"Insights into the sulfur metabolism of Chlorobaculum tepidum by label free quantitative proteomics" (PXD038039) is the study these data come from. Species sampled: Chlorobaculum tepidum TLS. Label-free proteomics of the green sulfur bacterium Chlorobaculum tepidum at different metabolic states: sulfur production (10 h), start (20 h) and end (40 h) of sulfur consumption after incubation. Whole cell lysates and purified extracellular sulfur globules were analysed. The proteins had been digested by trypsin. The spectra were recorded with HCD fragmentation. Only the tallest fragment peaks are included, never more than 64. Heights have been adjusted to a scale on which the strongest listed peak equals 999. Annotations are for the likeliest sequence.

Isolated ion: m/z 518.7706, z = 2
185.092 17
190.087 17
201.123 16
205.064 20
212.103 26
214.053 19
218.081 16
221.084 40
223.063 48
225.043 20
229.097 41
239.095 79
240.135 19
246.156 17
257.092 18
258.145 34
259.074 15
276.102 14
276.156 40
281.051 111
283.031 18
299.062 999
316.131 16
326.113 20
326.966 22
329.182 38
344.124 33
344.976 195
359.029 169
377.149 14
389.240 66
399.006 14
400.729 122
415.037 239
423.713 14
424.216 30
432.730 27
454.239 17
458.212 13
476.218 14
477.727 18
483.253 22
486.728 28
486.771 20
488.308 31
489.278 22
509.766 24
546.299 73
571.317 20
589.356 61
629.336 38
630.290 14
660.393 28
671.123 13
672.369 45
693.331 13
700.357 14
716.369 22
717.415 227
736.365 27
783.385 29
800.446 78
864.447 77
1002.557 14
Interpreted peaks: y2 at 276.16, y3 at 389.24, y4 at 488.31, y5 at 589.36, y6 at 660.39, y7 at 717.42, y8 at 864.45, y8²⁺ at 432.73, y9²⁺ at 483.25, b4 at 377.15, y2-H2O at 258.15, y8-CH4SO²⁺ at 400.73, y8-NH3²⁺ at 424.22, b7-H2O at 630.29, precursor-CH4SO²⁺ at 486.77, precursor-H2O²⁺ at 509.77
Peptide matches: {"ATM[+15.9949]GATVIEK": 0.99}
Formula: C43H77N11O16S; Explained intensity: 23%; Bond coverage: 8 of 9; From protein: UDP-3-O-acylglucosamine N-acyltransferase (lpxD, Q8KCQ3); Position in protein: 225-234; Protein's organism: Chlorobaculum tepidum